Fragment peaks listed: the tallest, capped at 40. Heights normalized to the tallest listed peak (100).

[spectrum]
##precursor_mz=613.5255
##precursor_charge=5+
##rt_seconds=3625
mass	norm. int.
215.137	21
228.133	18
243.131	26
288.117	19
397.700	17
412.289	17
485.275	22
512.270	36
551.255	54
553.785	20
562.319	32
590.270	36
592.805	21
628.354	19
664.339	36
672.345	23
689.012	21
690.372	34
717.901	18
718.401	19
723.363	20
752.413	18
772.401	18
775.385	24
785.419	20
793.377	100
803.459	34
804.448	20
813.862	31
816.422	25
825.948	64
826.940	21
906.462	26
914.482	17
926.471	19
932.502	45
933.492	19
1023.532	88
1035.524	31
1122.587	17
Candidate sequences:
- ISQM(+15.99)PVILTPLHFDRDPLQKQPSCQR (60%)
- something else (40%)
Measured neutral mass: 3062.591 Da
Assignments:
590.27  y5
592.81  y10²⁺
672.35  b6
689.01  y17³⁺
785.42  b7

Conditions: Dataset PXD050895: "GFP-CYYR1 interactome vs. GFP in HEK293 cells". This one is from Homo sapiens. The peptides come from proteins digested with trypsin. MS instrument: Q Exactive HF-X | fragmentation: HCD.